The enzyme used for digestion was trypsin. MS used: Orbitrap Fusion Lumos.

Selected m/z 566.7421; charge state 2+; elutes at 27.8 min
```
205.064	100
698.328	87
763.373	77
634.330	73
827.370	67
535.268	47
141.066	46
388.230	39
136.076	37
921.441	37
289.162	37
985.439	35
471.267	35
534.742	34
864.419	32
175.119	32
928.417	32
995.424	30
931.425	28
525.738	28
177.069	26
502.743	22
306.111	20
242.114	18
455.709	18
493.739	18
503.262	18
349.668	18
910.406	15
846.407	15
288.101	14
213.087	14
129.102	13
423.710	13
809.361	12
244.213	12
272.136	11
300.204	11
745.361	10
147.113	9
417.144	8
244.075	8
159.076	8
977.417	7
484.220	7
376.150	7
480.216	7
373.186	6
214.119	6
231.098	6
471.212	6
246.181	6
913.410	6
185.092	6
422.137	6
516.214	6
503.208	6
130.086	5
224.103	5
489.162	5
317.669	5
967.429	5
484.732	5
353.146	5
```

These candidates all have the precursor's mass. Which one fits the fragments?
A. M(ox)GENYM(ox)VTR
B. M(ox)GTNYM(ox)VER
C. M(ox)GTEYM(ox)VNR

C. In terms of matched b and y ions, the counts are 4 for A, 6 for B and 11 for C.

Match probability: 0.99
Assigned peaks:
b2: 205.064
y5: 698.328
y6-CH4SO: 763.373
y5-CH4SO: 634.330
y6: 827.370
y4: 535.268
b2-CH4SO: 141.066
y3: 388.230
immonium Y: 136.076
y8-CH4SO: 921.441
y2: 289.162
y8: 985.439
y4-CH4SO: 471.267
prec-CH4SO++: 534.742
y7-CH4SO: 864.419
y1: 175.119
y7: 928.417
a2: 177.069
b3: 306.111
b3-CH4SO: 242.114
y7-H2O++: 455.709
y5++: 349.668
y7-H2O: 910.406
b3-H2O: 288.101
TE-H2O internal: 213.087
y6-H2O: 809.361
y2-NH3: 272.136
b4-H2O: 417.144
GT internal: 159.076
y8-H2O++: 484.220
VN internal: 214.119
TE internal: 231.098
y5-CH4SO++: 317.669
y8-H2O: 967.429